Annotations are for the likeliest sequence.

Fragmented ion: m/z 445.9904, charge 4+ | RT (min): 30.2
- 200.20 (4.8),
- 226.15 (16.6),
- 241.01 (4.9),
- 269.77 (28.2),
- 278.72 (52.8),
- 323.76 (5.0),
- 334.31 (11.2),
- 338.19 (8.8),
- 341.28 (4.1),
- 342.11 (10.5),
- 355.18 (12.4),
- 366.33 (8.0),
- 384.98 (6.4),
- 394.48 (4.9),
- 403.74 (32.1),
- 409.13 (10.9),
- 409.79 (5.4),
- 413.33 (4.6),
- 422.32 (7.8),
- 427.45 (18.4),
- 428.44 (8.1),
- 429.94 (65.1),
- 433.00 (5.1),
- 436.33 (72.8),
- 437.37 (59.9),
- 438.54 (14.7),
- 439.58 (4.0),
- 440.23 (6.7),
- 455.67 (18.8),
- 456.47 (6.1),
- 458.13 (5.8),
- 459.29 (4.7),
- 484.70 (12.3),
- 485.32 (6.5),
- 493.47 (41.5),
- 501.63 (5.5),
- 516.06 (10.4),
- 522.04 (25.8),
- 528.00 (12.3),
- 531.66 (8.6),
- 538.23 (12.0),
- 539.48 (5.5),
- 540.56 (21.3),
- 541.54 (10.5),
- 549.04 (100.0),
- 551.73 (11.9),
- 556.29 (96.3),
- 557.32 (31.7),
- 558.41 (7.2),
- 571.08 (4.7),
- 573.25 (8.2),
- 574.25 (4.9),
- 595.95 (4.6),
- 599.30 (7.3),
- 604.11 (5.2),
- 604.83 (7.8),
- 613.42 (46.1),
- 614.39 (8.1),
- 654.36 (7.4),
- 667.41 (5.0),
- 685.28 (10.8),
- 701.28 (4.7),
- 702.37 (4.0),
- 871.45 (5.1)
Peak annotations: 556.29 = y5, 278.72 = y5++, 685.28 = y6 +E, 455.67 = y8++ +PQ, 403.74 = y11+++ +KGL, 528.00 = y14+++ +EED, 200.20 = b2 +AK, 458.13 = b4 +EE, 573.25 = b5 +D, 701.28 = b6 +K, 871.45 = b8 +GL, 436.33 = b8++, 484.70 = b9++ +P, 549.04 = b10++ +Q, 613.42 = b11++ +E, 226.15 = y2-H2O, 667.41 = y6-H2O, 440.23 = b4-H2O, 427.45 = b8-H2O++, 355.18 = y3-NH3 or y10-H2O+++, 557.32 = y5 M+1
Peptide: AKEEDKGLPQEPSKPK
Probability: 99%
Competing matches: -
Modified residues: none
Chemical formula: C77H129N21O27
Intensity explained: 53%
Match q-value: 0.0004
Protein match: Neurofilament heavy polypeptide (Nefh, P16884)
Species: Rattus norvegicus
Precursor neutral mass: 1779.932 Da

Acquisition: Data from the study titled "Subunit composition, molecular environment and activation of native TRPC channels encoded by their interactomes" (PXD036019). The study covers Mus musculus and Rattus norvegicus. Sample conditions: material: brain plasma membrane-enriched fraction; extract: solubilised in ComplexioLyte CL-91. The proteins underwent trypsin digestion. Fragmentation = CID. MS2 resolution: low (0.5 m/z tolerance).